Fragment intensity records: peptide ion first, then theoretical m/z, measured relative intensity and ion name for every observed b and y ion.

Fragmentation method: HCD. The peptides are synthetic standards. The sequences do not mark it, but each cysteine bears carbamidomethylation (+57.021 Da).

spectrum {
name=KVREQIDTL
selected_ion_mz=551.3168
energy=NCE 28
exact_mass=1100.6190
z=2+
132.102, 10% y1;
233.150, 44% y2;
321.190, 2% b5^2;
348.177, 5% y3;
377.732, 17% b6^2;
384.272, 4% b3;
435.246, 100% b7^2;
461.261, 2% y4;
485.769, 90% b8^2;
513.314, 5% b4;
641.373, 13% b5;
754.457, 27% b6;
869.484, 61% b7;
874.463, 12% y7;
970.532, 15% b8;
973.531, 14% y8
}

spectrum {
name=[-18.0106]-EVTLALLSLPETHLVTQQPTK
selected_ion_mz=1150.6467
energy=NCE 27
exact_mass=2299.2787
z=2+
147.113, 5% y1;
345.213, 36% y3;
425.239, 24% b4;
496.277, 89% b5;
601.330, 7% y5;
609.361, 80% b6;
689.870, 12% y12^2;
702.378, 16% y6;
722.445, 35% b7;
789.928, 10% y14^2;
801.446, 5% y7;
809.477, 9% b8;
846.470, 12% y15^2;
903.012, 9% y16^2;
914.531, 5% y8;
938.531, 6% y17^2;
1281.680, 5% y11;
1378.733, 100% y12;
1491.817, 12% y13;
1578.849, 26% y14;
1598.915, 8% b15;
1691.933, 16% y15;
1956.080, 9% b18
}

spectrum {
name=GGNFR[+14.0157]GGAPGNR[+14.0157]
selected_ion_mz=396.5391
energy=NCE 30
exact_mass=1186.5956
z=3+
115.050, 16% b2;
189.135, 18% y1;
229.130, 100% y4^2;
303.178, 9% y2;
360.199, 68% y3;
366.183, 2% b8^2;
406.728, 10% y8^2;
457.252, 100% y4;
480.262, 43% y9^2;
528.289, 4% y5;
537.284, 51% y10^2;
546.278, 9% b5;
565.794, 6% y11^2;
585.310, 2% y6;
603.300, 2% b6;
642.332, 13% y7;
660.321, 11% b7;
731.358, 22% b8
}

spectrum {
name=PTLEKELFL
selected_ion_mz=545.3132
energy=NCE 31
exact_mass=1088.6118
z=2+
132.102, 60% y1;
199.108, 100% b2;
279.170, 91% y2;
312.192, 13% b3;
406.232, 16% b7^2;
441.234, 31% b4;
479.766, 27% b8^2;
649.392, 33% y5;
698.372, 49% b6;
778.435, 38% y6;
811.456, 71% b7;
891.519, 65% y7;
958.524, 38% b8;
992.566, 73% y8
}

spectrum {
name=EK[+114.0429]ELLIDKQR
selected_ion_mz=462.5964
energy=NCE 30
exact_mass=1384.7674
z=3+
175.119, 10% y1;
216.140, 8% y3^2;
273.653, 15% y4^2;
303.178, 15% y2;
330.195, 22% y5^2;
372.188, 5% b2;
386.737, 14% y6^2;
431.272, 40% y3;
443.279, 14% y7^2;
501.230, 2% b3;
507.801, 23% y8^2;
546.299, 100% y4;
614.314, 6% b4;
628.870, 3% y9^2;
659.383, 58% y5;
727.398, 5% b5;
772.468, 18% y6;
885.552, 6% y7;
1014.594, 4% y8
}

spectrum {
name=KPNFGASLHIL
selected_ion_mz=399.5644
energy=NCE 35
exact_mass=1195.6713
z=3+
132.102, 46% y1;
226.155, 40% b2;
245.186, 12% y2;
272.648, 3% b5^2;
291.684, 6% y5^2;
327.203, 4% y6^2;
340.198, 100% b3;
382.245, 71% y3;
487.266, 51% b4;
495.329, 18% y4;
544.288, 76% b5;
582.361, 31% y5;
615.325, 18% b6;
653.398, 7% y6;
702.357, 10% b7;
710.420, 4% y7;
815.441, 6% b8
}

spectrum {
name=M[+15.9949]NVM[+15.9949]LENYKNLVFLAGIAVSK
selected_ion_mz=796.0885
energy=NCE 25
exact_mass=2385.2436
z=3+
234.145, 10% y2;
262.086, 20% b2;
333.213, 6% y3;
361.154, 24% b3;
404.250, 8% y4;
453.276, 4% y9^2;
508.189, 10% b4;
517.334, 4% y5;
574.356, 37% y6;
578.262, 4% b9^2;
621.273, 10% b5;
635.284, 18% b10^2;
645.393, 45% y7;
680.422, 4% y13^2;
691.826, 49% b11^2;
741.360, 25% b12^2;
750.316, 11% b6;
758.477, 32% y8;
761.953, 3% y14^2;
814.894, 15% b13^2;
818.975, 7% y15^2;
864.359, 4% b7;
871.436, 10% b14^2;
883.496, 11% y16^2;
905.545, 100% y9;
906.955, 13% b15^2;
935.466, 7% b16^2;
940.038, 15% y17^2;
992.008, 4% b17^2;
1004.614, 32% y10;
1013.556, 37% y18^2;
1027.422, 10% b8;
1063.090, 18% y19^2;
1117.698, 4% y11;
1120.111, 7% y20^2;
1155.517, 3% b9;
1231.741, 7% y12;
1481.713, 4% b12
}